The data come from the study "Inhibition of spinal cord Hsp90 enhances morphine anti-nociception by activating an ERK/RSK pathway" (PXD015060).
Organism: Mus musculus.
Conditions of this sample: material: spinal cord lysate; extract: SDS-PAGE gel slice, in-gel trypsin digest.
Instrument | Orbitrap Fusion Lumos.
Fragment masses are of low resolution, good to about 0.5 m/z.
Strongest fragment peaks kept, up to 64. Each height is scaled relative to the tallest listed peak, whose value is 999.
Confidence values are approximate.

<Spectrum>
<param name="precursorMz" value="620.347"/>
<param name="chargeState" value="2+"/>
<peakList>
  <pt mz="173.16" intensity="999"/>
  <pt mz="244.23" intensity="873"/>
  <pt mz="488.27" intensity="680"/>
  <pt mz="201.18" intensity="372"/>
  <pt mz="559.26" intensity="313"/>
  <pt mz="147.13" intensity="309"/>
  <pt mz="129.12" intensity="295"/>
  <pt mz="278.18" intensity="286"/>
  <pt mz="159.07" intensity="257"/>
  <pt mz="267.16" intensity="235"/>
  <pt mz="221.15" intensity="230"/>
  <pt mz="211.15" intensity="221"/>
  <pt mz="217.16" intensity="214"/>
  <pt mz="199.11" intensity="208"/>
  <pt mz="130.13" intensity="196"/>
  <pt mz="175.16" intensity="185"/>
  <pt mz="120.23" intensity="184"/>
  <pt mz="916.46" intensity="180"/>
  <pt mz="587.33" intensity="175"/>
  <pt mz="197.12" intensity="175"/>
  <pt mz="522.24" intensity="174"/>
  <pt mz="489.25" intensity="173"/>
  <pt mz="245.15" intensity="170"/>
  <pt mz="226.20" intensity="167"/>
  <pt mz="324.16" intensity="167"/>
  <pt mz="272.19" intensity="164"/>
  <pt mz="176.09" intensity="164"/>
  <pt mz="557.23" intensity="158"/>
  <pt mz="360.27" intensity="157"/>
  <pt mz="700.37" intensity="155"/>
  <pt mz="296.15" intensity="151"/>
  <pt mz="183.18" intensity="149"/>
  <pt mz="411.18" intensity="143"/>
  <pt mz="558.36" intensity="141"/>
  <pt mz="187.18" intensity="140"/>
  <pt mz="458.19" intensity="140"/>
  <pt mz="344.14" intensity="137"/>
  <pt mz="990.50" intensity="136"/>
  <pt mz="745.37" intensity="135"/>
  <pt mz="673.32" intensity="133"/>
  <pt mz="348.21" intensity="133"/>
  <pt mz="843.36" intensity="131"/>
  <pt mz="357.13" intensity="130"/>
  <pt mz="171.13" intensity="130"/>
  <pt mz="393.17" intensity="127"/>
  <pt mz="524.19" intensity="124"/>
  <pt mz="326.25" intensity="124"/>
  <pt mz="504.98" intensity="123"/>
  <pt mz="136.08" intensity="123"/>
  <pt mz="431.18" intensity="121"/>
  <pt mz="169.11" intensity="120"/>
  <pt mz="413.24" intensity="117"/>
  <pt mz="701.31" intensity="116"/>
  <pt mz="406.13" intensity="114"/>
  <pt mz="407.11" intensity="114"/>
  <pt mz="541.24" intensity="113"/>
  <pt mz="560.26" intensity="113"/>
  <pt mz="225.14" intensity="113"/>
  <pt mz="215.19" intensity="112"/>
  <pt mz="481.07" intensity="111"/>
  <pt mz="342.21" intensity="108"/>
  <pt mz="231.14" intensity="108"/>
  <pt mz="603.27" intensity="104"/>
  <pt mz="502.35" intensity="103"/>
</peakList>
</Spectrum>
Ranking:
1. [-17.0265]-QLVSELETLPK - 99%
Elemental formula: C56H94N12O19
Explained intensity: 27%
Bond coverage: 9 of 10
Protein: Coiled-coil domain-containing protein 22 (Ccdc22, Q9JIG7)
Neutral mass: 1238.679 Da
Ions assigned: y1 +K (147.13), y2 +P (244.23), y3 +L (357.13), y4 +T (458.19), y5 +E (587.33), y6 +L (700.37), y8 +SE (916.46), b2 +[-17.0265]-QL (225.14), b3 +V (324.16), b4 +S (411.18), y1-H2O (129.12), b4-H2O (393.17), b5-H2O (522.24), a2 (197.12), a3 (296.15)